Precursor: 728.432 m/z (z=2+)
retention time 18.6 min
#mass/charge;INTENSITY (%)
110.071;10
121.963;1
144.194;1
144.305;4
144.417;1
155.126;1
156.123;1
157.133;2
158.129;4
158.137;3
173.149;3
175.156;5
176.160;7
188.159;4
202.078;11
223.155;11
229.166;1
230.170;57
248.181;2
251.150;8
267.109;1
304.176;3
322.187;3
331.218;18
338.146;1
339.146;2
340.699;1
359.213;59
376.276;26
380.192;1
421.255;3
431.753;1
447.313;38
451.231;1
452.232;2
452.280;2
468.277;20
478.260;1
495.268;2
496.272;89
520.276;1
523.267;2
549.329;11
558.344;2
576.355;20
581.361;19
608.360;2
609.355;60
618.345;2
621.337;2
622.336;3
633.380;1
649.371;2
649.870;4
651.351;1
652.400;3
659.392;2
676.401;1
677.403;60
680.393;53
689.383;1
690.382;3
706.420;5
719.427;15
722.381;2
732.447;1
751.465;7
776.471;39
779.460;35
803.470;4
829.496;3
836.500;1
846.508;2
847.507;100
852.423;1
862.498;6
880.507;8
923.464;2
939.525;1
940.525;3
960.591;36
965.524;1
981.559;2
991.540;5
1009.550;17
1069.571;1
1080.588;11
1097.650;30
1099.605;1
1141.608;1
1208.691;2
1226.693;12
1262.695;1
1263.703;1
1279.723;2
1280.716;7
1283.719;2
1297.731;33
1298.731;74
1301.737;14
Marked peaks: 376.276 y1 +K[+229.1629], 447.313 y2 +A, 576.355 y3 +E, 677.403 y4 +T, 776.471 y5 +V, 847.507 y6 +A, 960.591 y7 +I, 1097.650 y8 +H, 549.329 y8 2+, 359.213 b1 +[+229.1629]-E, 496.272 b2 +H, 609.355 b3 +I, 680.393 b4 +A, 340.699 b4 2+, 779.460 b5 +V, 880.507 b6 +T, 1009.550 b7 +E, 1080.588 b8 +A, 558.344 y3-H2O, 659.392 y4-H2O, 829.496 y6-H2O, 478.260 b2-H2O, 862.498 b6-H2O, 431.753 b6-H2O 2+, 991.540 b7-H2O, 331.218 a1, 468.277 a2, 581.361 a3, 652.400 a4, 751.465 a5, 981.559 a7, 719.427 precursor-H2O 2+, 223.155 HI-CO internal, 251.150 HI internal, 322.187 HIA internal, 421.255 HIAV internal, 110.071 Imm-H, 230.170 intact tag
Suggested sequence: [+229.1629]-EHIAVTEAK[+229.1629] [very high]
PTMs: a TMT 6/10/11-plex tag on the N-terminus and a TMT 6/10/11-plex tag on K9
Elemental formula: C59[13C]8H112N14[15N]2O19
Cleavages seen: 8 of 8
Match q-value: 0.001
Neutral mass: 1454.849 Da
Order taken from the database: none

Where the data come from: Biological source: Chryseobacterium sp. P567. Conditions of this sample: strain: WX1; material: cells; time: 24 h; medium: doxycycline degradation medium. Digestion of the proteins employed trypsin. Instrument = Orbitrap Exploris 480; fragmentation = HCD.